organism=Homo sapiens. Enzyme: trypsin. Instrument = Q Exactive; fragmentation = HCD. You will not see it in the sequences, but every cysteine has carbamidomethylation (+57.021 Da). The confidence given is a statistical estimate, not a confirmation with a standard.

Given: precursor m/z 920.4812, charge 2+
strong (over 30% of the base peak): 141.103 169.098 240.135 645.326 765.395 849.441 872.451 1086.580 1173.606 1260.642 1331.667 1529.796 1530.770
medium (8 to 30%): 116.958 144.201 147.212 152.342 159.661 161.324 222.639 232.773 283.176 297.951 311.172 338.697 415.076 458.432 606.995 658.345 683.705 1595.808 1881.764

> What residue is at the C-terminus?
K (lysine).

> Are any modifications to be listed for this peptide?
Yes, as follows: a heavy SILAC label on K19.

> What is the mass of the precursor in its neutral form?
1838.948 Da; that is (m/z − 1.00728) times 2.

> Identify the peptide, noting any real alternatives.
AAPAPTASSTININTSTSK(+8), confident, 99%

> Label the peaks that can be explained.
141.10 -> int AP-CO; 169.10 -> int AP; 240.14 -> b(3); 283.18 -> a(4); 311.17 -> b(4); 645.33 -> y(6); 765.40 -> y(15)(2+); 849.44 -> y(17)(2+); 872.45 -> y(8); 1086.58 -> y(10); 1173.61 -> y(11); 1260.64 -> y(12); 1331.67 -> y(13); 1529.80 -> y(15)

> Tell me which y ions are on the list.
y6, y8, y10, y11, y12, y13, y15 and y17.

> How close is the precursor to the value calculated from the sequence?
Referenced to the computed m/z of 920.4805, the error is +0.7 ppm.

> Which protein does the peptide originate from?
CDK2-associated and cullin domain-containing protein 1 (CACUL1, Q86Y37), residues 103 to 121.